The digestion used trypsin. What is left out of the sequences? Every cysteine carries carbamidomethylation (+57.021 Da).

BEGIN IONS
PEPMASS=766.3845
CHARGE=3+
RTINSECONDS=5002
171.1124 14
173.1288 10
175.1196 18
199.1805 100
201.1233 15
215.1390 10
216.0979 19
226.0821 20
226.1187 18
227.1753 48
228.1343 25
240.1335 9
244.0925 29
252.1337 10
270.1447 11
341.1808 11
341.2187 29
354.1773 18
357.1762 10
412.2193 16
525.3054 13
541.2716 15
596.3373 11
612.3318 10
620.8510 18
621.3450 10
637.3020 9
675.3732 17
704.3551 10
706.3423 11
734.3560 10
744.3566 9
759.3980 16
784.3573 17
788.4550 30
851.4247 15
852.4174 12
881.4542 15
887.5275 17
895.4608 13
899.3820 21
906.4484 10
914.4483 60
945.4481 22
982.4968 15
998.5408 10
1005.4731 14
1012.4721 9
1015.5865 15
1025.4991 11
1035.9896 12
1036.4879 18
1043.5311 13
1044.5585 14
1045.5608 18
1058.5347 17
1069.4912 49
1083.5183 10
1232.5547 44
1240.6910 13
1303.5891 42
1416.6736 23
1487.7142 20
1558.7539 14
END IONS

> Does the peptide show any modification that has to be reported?
No modification to report.

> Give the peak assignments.
y4 at 541.2716; y6 at 784.3573; y7 at 899.3820; y8 at 1012.4721; y9 at 1069.4912; y10 at 1232.5547; y11 at 1303.5891; y12 at 1416.6736; y13 at 1487.7142; y13++ at 744.3566; y14 at 1558.7539; y17++ at 914.4483; y19++ at 1035.9896; b2 at 227.1753; b3 at 341.2187; y20-H2O++ at 1083.5183; a2 at 199.1805; int GL at 171.1124; int NE-CO at 216.0979; int NE-H2O at 226.0821; int IN at 228.1343; int NE at 244.0925; int PTA-H2O at 252.1337; int PTA at 270.1447; int PTAA at 341.1808; int INE at 357.1762; int PTAAA at 412.2193; int PTAAAL at 525.3054; y19++ M+1 at 1036.4879

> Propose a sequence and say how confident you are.
IINEPTAAALAYGLDNEHEQK
Chance of being right: 99%

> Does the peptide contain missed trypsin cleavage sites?
Missed cleavages: none.

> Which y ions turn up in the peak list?
y4, y6, y7, y8, y9, y10, y11, y12, y13, y14, y17 and y19.

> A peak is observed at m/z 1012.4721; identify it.
It is y8 at m/z 1012.4721: the last 8 residues (LDNEHEQK), charge 1+.